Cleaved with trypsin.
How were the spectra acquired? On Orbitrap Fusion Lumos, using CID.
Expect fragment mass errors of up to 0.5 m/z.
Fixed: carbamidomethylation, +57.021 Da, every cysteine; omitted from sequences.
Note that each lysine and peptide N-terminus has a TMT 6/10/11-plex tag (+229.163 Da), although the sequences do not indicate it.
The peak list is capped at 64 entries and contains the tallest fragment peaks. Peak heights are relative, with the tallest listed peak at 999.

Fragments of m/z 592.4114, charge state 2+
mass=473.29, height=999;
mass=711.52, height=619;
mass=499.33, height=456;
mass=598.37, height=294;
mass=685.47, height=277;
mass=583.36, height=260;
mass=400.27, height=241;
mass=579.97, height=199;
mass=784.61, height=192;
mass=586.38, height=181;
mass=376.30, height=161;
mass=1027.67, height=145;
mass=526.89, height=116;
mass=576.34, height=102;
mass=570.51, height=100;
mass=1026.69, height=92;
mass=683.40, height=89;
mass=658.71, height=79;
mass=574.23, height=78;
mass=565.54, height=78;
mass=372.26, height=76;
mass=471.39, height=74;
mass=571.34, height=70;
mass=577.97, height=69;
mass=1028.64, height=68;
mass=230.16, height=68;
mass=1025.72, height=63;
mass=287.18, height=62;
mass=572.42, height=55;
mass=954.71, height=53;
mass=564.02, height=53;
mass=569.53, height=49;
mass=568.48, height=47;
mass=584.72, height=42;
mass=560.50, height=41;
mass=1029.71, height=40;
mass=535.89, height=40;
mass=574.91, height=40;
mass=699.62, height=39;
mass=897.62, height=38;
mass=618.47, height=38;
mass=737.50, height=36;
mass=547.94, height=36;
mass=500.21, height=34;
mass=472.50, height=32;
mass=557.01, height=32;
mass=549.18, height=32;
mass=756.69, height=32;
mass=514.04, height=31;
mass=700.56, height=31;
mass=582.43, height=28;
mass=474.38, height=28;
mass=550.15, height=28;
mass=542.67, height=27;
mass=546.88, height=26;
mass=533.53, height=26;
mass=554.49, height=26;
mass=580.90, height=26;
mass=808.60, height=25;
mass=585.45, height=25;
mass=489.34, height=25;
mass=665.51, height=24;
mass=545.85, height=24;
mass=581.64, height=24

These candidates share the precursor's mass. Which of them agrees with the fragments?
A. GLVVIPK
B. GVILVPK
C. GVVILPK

Which one? A, GLVVIPK.

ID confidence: confident
Peaks accounted for:
473.29  y2
711.52  b5
499.33  b3
598.37  b4
685.47  y4
583.36  parent-H2O²⁺
400.27  b2
784.61  y5
586.38  y3
376.30  y1
372.26  a2
471.39  a3
287.18  b1
568.48  y3-H2O
897.62  y6
500.21  b3 iso1
474.38  y2 iso1
808.60  b6